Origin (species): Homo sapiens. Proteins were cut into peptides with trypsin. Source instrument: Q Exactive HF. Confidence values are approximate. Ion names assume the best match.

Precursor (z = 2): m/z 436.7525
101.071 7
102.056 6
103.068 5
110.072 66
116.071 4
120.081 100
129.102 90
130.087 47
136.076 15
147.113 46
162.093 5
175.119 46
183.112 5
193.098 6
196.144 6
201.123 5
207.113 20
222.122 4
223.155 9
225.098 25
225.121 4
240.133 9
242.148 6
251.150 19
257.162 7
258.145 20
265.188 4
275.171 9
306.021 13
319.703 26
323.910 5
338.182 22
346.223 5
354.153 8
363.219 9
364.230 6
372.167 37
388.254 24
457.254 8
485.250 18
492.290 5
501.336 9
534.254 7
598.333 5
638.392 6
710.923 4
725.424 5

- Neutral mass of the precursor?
  By the relation M = (m/z − 1.00728) × 2, M is 871.490 Da.

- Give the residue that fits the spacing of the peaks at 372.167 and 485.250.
  Gap 113.083: leucine or isoleucine (L/I), residue mass 113.084.

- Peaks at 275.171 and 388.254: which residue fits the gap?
  A residue mass of 113.084, that of leucine or isoleucine (L/I), matches the observed gap of 113.083.

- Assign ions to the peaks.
    147.113 y1 +K
  275.171 y2 +Q
  388.254 y3 +L
  501.336 y4 +I
  638.392 y5 +H
  319.703 y5++
  725.424 y6 +S
  363.219 y6++
  372.167 b3 +FSH
  485.250 b4 +I
  598.333 b5 +L
  129.102 y1-H2O
  130.087 y1-NH3
  257.162 y2-H2O
  258.145 y2-NH3
  354.153 b3-H2O
  207.113 a2
  457.254 a4
  223.155 int. HI-CO
  225.098 int. SH
  242.148 int. LQ
  251.150 int. HI
  338.182 int. SHI
  492.290 int. HILQ
  101.071 imm Q
  110.072 imm H
  120.081 imm F

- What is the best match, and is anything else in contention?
  FSHILQK
Confidence in the match: near certain

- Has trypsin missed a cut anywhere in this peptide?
  No.

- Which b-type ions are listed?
  b3, b4 and b5.

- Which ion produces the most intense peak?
  Assignment for m/z 120.081: imm F, i.e. the immonium ion of phenylalanine.